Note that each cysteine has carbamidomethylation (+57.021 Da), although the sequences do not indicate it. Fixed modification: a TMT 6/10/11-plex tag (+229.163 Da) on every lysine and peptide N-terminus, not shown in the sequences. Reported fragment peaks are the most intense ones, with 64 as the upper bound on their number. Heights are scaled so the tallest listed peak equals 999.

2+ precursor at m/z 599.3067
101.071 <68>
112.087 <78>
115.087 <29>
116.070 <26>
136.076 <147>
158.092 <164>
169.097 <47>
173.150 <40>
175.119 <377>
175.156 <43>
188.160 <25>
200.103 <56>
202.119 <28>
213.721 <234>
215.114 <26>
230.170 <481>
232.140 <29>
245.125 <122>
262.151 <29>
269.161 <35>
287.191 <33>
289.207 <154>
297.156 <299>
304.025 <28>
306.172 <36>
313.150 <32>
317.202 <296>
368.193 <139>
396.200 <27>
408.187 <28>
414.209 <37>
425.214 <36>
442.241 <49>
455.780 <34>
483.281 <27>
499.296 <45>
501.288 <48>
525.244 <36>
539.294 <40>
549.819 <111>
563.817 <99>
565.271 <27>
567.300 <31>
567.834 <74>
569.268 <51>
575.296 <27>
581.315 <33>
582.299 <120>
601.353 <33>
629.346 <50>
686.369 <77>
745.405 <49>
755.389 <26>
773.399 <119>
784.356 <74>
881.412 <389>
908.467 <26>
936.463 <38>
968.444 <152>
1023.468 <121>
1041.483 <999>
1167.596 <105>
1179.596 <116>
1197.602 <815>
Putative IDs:
1) SPSQGSYSR [confident]
Precursor error: -0.0 ppm
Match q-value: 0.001
From protein: Pleckstrin homology domain-containing family A member 6 (PLEKHA6, Q9Y2H5)
Location: 459-467
Species: Homo sapiens
Neutral mass: 1196.599 Da
Order not fixed by the main ion series: none
Explained peaks:
y1: 175.119
y2: 262.151
y3: 425.214
y5: 569.268
y7: 784.356
y8: 881.412
b1: 317.202
b3: 501.288
b4: 629.346
b5: 686.369
b6: 773.399
b7: 936.463
y1-NH3: 158.092
y2-NH3: 245.125
y3-NH3: 408.187
b3-H2O: 483.281
b6-H2O: 755.389
a1: 289.207
a4: 601.353
a6: 745.405
a7: 908.467
p: 1197.602
internal PSQ: 313.150
imm Q: 101.071
imm R-NH3: 112.087
imm Y: 136.076
whole tag: 230.170

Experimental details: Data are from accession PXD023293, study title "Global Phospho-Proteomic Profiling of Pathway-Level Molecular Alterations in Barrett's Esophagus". Origin (species): Homo sapiens. Conditions of this sample: material: esophageal biopsy; multiplexed: Barrett's esophagus, paired adjacent normal and non-Barrett's control biopsies. The digest was prepared with trypsin. Measured on Q Exactive HF-X. These are deconvoluted peaks, so an ion of higher charge, the precursor included, can appear at its 1+ m/z.